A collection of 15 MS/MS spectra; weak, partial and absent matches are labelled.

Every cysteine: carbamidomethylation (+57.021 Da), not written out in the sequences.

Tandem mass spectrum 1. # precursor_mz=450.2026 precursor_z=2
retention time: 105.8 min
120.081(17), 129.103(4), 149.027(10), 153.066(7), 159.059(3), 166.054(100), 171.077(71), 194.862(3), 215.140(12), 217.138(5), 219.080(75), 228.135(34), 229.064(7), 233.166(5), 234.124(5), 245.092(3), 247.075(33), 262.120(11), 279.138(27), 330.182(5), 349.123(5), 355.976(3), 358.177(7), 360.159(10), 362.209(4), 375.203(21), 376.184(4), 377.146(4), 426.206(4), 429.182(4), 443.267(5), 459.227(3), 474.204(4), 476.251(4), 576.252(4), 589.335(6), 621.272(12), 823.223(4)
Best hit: DMLNFLM[+15.9949]
Probability: 90%
Bond coverage: 5 of 6
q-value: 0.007
Matched peaks: {"166.054": "y_1", "279.138": "y_2", "426.206": "y_3", "247.075": "b_2", "360.159": "b_3", "474.204": "b_4", "621.272": "b_5", "215.140": "y_2-CH4SO", "362.209": "y_3-CH4SO", "476.251": "y_4-CH4SO", "589.335": "y_5-CH4SO", "229.064": "b_2-H2O", "219.080": "a_2", "228.135": "int LN", "234.124": "int NF-CO", "262.120": "int NF", "375.203": "int LNF", "120.081": "imm. F"}

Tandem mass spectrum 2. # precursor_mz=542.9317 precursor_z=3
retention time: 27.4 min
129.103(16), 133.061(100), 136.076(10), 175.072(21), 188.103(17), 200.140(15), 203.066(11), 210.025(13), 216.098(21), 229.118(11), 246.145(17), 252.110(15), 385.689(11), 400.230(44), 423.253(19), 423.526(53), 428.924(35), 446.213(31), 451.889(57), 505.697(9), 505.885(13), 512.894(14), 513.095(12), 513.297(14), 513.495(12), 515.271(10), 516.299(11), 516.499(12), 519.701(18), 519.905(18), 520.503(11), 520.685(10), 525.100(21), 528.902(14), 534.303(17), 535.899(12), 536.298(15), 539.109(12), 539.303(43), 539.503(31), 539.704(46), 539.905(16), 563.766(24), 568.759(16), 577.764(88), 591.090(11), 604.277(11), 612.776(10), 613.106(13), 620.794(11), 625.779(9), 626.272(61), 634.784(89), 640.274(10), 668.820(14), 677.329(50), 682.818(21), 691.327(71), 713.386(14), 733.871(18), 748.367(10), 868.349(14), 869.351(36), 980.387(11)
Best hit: DSDERNTKAHNILN
Probability: 90%
Bond coverage: 5 of 13
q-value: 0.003
Matched peaks: {"133.061": "y_1", "246.145": "y_2", "203.066": "b_2", "577.764": "b_10++", "634.784": "b_11++", "691.327": "b_12++", "229.118": "y_2-NH3", "568.759": "b_10-H2O++", "625.779": "b_11-H2O++", "626.272": "b_11-NH3++", "682.818": "b_12-NH3++", "175.072": "a_2"}

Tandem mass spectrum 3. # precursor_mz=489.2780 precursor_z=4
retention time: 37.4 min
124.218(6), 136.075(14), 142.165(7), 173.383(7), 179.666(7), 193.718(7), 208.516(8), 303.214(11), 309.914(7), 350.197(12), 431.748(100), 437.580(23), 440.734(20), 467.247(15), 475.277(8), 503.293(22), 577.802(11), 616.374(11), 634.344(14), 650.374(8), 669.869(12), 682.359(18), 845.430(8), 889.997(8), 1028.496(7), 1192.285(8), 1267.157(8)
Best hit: DAAHNALQYLKIIAERK
Probability: 60%
Matched peaks: {"303.214": "y_2", "503.293": "y_4", "616.374": "y_5", "669.869": "b_12++", "136.075": "imm. Y"}

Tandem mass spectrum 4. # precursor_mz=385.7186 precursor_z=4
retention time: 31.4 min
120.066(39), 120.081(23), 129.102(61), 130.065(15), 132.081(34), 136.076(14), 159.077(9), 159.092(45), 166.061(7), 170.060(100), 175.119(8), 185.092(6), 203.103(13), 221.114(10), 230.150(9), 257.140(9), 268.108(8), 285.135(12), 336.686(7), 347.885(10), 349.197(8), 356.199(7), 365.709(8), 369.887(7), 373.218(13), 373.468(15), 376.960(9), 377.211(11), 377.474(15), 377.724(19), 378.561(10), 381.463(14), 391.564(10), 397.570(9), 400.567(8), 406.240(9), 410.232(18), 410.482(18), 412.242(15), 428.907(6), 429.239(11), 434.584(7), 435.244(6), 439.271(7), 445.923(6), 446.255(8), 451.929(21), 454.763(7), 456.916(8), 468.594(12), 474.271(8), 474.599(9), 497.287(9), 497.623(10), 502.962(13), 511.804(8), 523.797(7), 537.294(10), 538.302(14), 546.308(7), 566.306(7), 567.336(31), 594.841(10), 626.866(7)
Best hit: unidentified

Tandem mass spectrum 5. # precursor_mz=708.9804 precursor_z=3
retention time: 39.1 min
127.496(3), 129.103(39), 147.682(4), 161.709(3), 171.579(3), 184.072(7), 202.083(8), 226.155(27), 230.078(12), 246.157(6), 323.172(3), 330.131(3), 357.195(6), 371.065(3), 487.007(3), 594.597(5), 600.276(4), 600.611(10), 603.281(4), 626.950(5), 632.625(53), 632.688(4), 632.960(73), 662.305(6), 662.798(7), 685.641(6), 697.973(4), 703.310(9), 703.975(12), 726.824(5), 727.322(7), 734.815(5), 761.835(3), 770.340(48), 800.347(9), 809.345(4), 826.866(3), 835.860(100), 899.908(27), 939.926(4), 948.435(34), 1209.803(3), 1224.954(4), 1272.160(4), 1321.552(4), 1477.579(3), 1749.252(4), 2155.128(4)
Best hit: DPK[+114.0429]MSETERQSMESERA
Probability: 90%
Bond coverage: 6 of 16
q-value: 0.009
Matched peaks: {"246.157": "y_2", "809.345": "y_7", "662.305": "y_11++", "726.824": "y_12++", "770.340": "y_13++", "835.860": "y_14++", "703.310": "p-NH3+++", "727.322": "y_12++ iso1"}

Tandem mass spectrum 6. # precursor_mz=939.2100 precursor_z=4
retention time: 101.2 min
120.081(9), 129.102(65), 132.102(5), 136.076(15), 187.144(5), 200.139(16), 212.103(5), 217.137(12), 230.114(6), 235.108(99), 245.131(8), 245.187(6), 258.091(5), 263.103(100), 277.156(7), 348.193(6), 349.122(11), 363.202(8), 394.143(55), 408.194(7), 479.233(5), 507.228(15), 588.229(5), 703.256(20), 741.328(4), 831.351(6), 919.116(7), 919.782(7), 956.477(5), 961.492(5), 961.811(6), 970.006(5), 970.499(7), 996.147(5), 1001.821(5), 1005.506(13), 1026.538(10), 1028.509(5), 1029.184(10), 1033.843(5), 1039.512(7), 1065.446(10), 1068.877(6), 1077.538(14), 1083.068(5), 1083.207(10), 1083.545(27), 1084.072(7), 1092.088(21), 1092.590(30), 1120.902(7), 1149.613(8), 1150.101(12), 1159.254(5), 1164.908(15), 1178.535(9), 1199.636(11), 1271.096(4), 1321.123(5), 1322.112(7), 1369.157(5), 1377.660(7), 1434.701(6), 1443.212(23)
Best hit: DFMLYAKPCCAVDPIENEEDRKKAVSNINTLL
Probability: 90%
Bond coverage: 8 of 31
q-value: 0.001
Matched peaks: {"132.102": "y_1", "245.187": "y_2", "1092.088": "y_19++", "1443.212": "y_25++", "1083.207": "y_28+++", "1120.902": "y_29+++", "263.103": "b_2", "394.143": "b_3", "507.228": "b_4", "741.328": "b_6", "1434.701": "y_25-NH3++", "235.108": "a_2", "479.233": "a_4", "200.139": "int AK", "217.137": "int ML-CO", "245.131": "int ML", "258.091": "int PC", "277.156": "int LY", "348.193": "int LYA", "363.202": "int YAK", "408.194": "int MLY", "588.229": "int PCCAV", "703.256": "int PCCAVD", "120.081": "imm. F", "136.076": "imm. Y", "1083.545": "y_28+++ iso1", "1092.590": "y_19++ iso1"}

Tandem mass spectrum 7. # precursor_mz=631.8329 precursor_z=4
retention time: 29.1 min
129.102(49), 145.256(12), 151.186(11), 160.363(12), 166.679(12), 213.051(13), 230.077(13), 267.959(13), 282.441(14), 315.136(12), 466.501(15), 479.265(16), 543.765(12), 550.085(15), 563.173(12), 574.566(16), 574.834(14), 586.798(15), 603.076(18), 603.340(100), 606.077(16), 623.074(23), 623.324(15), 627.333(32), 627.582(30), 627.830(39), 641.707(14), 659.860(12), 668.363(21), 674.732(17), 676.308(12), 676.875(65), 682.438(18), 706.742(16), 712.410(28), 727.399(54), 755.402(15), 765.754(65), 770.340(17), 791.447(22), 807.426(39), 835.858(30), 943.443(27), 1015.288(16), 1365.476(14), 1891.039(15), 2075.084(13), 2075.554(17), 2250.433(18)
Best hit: DNCNVRIAKTFGASKRKNTTRS
Probability: 90%
Bond coverage: 8 of 21
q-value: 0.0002
Matched peaks: {"574.834": "y_10++", "603.340": "y_11++", "676.875": "y_12++", "727.399": "y_13++", "791.447": "y_14++", "712.410": "y_19+++", "765.754": "y_20+++", "574.566": "y_20++++", "603.076": "y_21++++", "230.077": "b_2", "943.443": "b_8", "586.798": "b_10++", "668.363": "y_12-NH3++", "213.051": "b_2-NH3", "627.333": "p-H2O++++", "627.582": "p-NH3++++", "627.830": "p-NH3++++ iso1"}

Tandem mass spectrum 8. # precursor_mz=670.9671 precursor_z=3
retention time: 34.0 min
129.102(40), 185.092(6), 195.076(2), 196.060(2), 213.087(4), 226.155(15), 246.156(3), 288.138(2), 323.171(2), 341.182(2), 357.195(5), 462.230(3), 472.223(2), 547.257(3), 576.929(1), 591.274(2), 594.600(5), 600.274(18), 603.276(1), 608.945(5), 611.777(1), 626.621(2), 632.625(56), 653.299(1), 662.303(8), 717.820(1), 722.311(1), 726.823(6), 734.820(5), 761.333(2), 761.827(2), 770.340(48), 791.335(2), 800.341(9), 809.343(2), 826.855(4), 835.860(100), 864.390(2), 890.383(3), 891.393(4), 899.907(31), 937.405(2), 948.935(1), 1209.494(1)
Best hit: DPKMSETERQSMESERA
Probability: 99%
Bond coverage: 14 of 16
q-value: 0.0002
Matched peaks: {"246.156": "y_2", "462.230": "y_4", "591.274": "y_5", "722.311": "y_6", "809.343": "y_7", "937.405": "y_8", "547.257": "y_9++", "611.777": "y_10++", "662.303": "y_11++", "726.823": "y_12++", "770.340": "y_13++", "835.860": "y_14++", "899.907": "y_15++", "600.274": "y_15+++", "632.625": "y_16+++", "213.087": "b_2", "341.182": "b_3", "472.223": "b_4", "791.335": "y_7-H2O", "653.299": "y_11-H2O++", "717.820": "y_12-H2O++", "761.333": "y_13-H2O++", "761.827": "y_13-NH3++", "826.855": "y_14-H2O++", "891.393": "y_15-NH3++", "195.076": "b_2-H2O", "323.171": "b_3-H2O", "185.092": "a_2", "226.155": "int PK", "357.195": "int PKM"}

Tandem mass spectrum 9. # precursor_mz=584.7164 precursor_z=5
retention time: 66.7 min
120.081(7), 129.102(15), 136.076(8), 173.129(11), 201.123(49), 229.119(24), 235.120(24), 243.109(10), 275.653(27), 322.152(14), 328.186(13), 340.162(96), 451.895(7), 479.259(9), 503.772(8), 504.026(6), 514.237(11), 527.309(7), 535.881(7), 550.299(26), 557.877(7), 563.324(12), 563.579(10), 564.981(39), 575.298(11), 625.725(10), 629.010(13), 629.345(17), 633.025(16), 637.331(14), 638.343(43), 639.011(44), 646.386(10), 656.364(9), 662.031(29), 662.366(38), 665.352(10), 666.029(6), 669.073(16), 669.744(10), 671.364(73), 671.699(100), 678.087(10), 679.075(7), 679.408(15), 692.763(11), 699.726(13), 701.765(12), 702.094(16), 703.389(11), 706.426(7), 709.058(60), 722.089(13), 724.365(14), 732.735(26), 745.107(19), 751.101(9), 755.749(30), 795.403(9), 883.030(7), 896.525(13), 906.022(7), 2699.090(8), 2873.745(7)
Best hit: DKRPRRSLDSPRLDGYVLASSPIPHS
Probability: 90%
Bond coverage: 10 of 25
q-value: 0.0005
Matched peaks: {"243.109": "y_2", "340.162": "y_3", "550.299": "y_5", "275.653": "y_5++", "637.331": "y_6", "724.365": "y_7", "795.403": "y_8", "896.525": "b_7", "564.981": "b_14+++", "638.343": "b_16+++", "671.364": "b_17+++", "709.058": "b_18+++", "732.735": "b_19+++", "322.152": "y_3-H2O", "136.076": "imm. Y", "671.699": "b_17+++ iso1"}

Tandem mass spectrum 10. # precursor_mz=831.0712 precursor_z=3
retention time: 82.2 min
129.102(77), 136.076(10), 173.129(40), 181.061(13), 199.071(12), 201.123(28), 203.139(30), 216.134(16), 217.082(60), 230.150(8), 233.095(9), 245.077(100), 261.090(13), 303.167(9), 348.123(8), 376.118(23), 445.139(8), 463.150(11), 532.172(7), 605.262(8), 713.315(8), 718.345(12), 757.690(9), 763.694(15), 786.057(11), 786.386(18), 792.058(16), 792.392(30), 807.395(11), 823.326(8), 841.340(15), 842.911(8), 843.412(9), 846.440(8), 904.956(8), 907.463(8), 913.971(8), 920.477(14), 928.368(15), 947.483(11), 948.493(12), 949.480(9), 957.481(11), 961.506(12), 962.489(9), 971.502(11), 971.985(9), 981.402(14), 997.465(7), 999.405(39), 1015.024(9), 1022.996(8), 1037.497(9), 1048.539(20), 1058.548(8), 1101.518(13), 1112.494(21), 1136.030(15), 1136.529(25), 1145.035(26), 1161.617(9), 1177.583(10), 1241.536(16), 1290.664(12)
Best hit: DEMSSKYSALETTKIKEMESIA
Probability: 99%
Bond coverage: 13 of 21
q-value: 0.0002
Matched peaks: {"203.139": "y_2", "807.395": "y_7", "920.477": "y_8", "907.463": "y_16++", "1015.024": "y_18++", "1058.548": "y_19++", "245.077": "b_2", "376.118": "b_3", "463.150": "b_4", "841.340": "b_7", "928.368": "b_8", "999.405": "b_9", "1112.494": "b_10", "1241.536": "b_11", "842.911": "b_15++", "1101.518": "b_19++", "1145.035": "b_20++", "445.139": "b_4-H2O", "532.172": "b_5-H2O", "823.326": "b_7-H2O", "981.402": "b_9-H2O", "713.315": "b_13-H2O++", "1136.030": "b_20-H2O++", "1136.529": "b_20-NH3++", "217.082": "a_2", "348.123": "a_3", "173.129": "int SI-CO", "201.123": "int SI", "216.134": "int SK", "230.150": "int TK", "233.095": "int EM-CO", "261.090": "int EM", "303.167": "int SSK", "136.076": "imm. Y", "843.412": "b_15++ iso1"}

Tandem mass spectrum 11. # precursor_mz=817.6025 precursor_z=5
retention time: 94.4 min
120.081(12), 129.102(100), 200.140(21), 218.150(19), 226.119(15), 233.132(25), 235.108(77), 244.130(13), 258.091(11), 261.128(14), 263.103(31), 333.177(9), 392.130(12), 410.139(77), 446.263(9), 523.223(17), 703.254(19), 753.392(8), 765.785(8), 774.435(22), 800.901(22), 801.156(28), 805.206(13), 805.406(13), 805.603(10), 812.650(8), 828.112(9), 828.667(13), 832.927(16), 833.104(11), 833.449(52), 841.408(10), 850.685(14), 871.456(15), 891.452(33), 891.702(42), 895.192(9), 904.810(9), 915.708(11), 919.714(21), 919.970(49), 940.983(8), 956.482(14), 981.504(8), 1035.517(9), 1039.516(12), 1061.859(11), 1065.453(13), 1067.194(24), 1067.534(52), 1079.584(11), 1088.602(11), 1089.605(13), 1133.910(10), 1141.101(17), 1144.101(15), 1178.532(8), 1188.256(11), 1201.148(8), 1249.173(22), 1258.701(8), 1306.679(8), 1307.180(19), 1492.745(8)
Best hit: DFM[+15.9949]LYAKPCCAVDPIENEEDRKKAVSNINTLLDKA
Probability: 90%
Bond coverage: 15 of 34
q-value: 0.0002
Matched peaks: {"218.150": "y_2", "333.177": "y_3", "446.263": "y_4", "774.435": "y_7", "1088.602": "y_10", "1258.701": "y_12", "1079.584": "y_19++", "1144.101": "y_20++", "1249.173": "y_22++", "1306.679": "y_23++", "871.456": "y_23+++", "981.504": "y_26+++", "1067.194": "y_28+++", "263.103": "b_2", "410.139": "b_3", "523.223": "b_4", "200.140": "y_2-H2O", "392.130": "b_3-H2O", "235.108": "a_2", "703.254": "int PCCAVD", "120.081": "imm. F", "1067.534": "y_28+++ iso1", "1089.605": "y_10 iso1", "1307.180": "y_23++ iso1"}

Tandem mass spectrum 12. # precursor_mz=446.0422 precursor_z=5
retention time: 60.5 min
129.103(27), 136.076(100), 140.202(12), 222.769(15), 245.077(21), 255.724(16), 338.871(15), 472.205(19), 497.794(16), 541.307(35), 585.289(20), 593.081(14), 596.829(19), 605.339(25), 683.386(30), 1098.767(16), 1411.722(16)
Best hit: DELNIYLGVQSSNAKRKKY
Probability: 90%
Bond coverage: 7 of 18
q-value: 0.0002
Matched peaks: {"497.794": "y_8++", "541.307": "y_9++", "605.339": "y_10++", "683.386": "y_12++", "245.077": "b_2", "472.205": "b_4", "585.289": "b_5", "596.829": "y_10-NH3++", "136.076": "imm. Y"}

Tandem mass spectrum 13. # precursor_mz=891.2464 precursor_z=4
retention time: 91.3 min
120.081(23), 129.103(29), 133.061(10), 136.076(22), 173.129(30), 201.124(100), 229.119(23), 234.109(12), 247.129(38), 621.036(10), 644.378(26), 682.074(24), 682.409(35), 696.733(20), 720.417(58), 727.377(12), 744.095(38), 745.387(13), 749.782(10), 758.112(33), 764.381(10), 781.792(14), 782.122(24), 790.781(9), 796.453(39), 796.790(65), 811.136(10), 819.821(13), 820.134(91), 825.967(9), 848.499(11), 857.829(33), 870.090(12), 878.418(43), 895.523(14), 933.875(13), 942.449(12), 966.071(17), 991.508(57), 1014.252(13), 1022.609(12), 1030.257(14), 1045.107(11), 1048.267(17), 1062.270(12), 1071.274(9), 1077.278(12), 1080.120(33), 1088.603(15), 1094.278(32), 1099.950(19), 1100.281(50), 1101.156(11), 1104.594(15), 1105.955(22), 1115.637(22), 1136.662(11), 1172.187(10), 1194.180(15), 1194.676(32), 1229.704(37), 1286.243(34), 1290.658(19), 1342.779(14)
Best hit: DIPSHKAKSVRKKLEIEQALDAILNKNTSSID
Probability: 90%
Bond coverage: 11 of 31
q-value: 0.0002
Matched peaks: {"247.129": "y_2", "764.381": "y_7", "878.418": "y_8", "991.508": "y_9", "1104.594": "y_10", "1290.658": "y_12", "229.119": "b_2", "696.733": "b_18+++", "1080.120": "b_19++", "720.417": "b_19+++", "1136.662": "b_20++", "758.112": "b_20+++", "1194.180": "b_21++", "796.453": "b_21+++", "1229.704": "b_22++", "820.134": "b_22+++", "1286.243": "b_23++", "857.829": "b_23+++", "1342.779": "b_24++", "895.523": "b_24+++", "1014.252": "b_27+++", "1105.955": "b_30+++", "201.124": "a_2", "796.790": "b_21+++ iso1", "1194.676": "b_21++ iso1"}

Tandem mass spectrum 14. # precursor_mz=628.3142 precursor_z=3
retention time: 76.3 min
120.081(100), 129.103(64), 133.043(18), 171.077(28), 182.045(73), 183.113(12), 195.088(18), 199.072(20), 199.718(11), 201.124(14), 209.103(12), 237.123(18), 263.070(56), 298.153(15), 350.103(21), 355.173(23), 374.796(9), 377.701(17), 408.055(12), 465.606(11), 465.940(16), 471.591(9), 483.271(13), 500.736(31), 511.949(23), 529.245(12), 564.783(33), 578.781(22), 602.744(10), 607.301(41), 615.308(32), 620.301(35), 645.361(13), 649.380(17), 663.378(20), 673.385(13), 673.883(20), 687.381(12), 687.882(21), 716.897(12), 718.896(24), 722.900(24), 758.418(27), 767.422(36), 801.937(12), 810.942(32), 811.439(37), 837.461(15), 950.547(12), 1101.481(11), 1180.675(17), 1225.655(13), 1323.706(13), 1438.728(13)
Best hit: DM[+15.9949]SPFFLRQYVKGHAA
Probability: 90%
Bond coverage: 7 of 15
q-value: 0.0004
Matched peaks: {"298.153": "y_3", "355.173": "y_4", "483.271": "y_5", "645.361": "y_11++", "718.896": "y_12++", "767.422": "y_13++", "511.949": "y_13+++", "810.942": "y_14++", "263.070": "b_2", "350.103": "b_3", "801.937": "y_14-H2O++", "199.072": "b_2-CH4SO", "120.081": "imm. F", "811.439": "y_14++ iso1"}

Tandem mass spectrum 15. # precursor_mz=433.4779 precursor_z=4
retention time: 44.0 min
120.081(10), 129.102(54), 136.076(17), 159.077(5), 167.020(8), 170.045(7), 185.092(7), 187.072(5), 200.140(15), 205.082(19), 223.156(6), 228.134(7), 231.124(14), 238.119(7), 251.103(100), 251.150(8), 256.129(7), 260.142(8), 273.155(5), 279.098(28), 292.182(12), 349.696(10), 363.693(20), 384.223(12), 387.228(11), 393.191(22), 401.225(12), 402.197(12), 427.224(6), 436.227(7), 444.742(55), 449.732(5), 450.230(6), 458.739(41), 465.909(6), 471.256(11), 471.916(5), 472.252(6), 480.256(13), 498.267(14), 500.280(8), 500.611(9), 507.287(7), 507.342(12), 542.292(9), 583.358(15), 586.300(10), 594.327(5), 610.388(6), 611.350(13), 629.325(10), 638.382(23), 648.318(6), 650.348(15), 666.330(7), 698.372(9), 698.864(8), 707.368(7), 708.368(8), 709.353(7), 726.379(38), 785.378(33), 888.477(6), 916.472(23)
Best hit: DYMKKHIPSAKNLDA
Probability: 99%
Bond coverage: 8 of 14
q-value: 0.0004
Matched peaks: {"205.082": "y_2", "279.098": "b_2", "666.330": "b_5", "402.197": "b_6++", "916.472": "b_7", "458.739": "b_7++", "586.300": "b_10++", "650.348": "b_11++", "707.368": "b_12++", "471.916": "b_12+++", "187.072": "y_2-H2O", "542.292": "y_5-H2O", "648.318": "b_5-H2O", "785.378": "b_6-H2O", "393.191": "b_6-H2O++", "449.732": "b_7-H2O++", "450.230": "b_7-NH3++", "251.103": "a_2", "888.477": "a_7", "159.077": "int SA", "185.092": "int PS", "200.140": "int AK", "223.156": "int HI-CO", "228.134": "int NL", "238.119": "int PSA-H2O", "251.150": "int HI", "256.129": "int PSA", "260.142": "int MK", "384.223": "int PSAK", "471.256": "int KNLD", "498.267": "int PSAKN", "507.342": "int KKHI", "611.350": "int PSAKNL", "136.076": "imm. Y", "472.252": "b_12+++ iso1"}

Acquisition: Protease: Asp-N. Acquired on Orbitrap Exploris 480 with HCD.